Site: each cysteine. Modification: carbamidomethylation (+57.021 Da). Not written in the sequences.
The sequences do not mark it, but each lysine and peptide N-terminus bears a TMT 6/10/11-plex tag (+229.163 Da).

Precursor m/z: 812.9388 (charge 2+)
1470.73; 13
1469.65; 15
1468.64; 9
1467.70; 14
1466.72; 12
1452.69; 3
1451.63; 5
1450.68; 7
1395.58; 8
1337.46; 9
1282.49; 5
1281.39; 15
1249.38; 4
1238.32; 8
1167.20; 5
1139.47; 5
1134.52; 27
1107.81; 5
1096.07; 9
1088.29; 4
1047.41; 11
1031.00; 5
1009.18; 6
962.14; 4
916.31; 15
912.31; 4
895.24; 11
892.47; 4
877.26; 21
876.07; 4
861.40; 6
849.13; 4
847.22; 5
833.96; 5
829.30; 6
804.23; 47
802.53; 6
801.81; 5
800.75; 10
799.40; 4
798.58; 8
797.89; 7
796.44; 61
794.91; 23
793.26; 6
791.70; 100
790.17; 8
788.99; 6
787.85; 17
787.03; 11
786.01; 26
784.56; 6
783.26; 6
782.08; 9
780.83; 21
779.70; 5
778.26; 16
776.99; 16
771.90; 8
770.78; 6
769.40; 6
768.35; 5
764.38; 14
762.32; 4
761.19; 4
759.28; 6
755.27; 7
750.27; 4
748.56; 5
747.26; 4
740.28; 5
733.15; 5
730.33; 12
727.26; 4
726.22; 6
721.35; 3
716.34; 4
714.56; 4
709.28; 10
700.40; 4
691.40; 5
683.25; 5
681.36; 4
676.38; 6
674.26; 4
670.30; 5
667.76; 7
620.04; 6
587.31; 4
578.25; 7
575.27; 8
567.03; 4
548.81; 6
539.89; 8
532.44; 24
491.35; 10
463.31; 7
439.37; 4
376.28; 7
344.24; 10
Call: NFSMSVNSAAVLR [0.99]
Mods: only the fixed ones; Monoisotopic mass: 1623.8606 Da; Intensity explained: 34%; Source protein: GRB10-interacting GYF protein 2 (GIGYF2, Q6Y7W6); Position in protein: 91-103; Protein's organism: Homo sapiens; Order not fixed by the main ion series: N7-A10
Peak assignments:
730.33,y7
829.30,y8
916.31,y9
1047.41,y10
1134.52,y11
1281.39,y12
344.24,b1
491.35,b2
578.25,b3
709.28,b4
796.44,b5
895.24,b6
1238.32,b10
1337.46,b11
1450.68,b12
691.40,b4-H2O
778.26,b5-H2O
877.26,b6-H2O
463.31,a2
681.36,a4
768.35,a5
804.23,precursor-H2O++
1282.49,y12 13C
1451.63,b12 13C

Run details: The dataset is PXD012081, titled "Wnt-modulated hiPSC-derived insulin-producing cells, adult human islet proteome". Organism(s): Homo sapiens. Sample details: run type: fraction series; material: hiPSC-derived pancreatic endocrine cells and adult pancreatic islets (mixed in TMT pool); extract: basic pH reversed-phase peptide fraction. Digested with trypsin. MS instrument: Orbitrap Fusion | fragmentation: CID. Fragment m/z values are accurate only to about 0.5.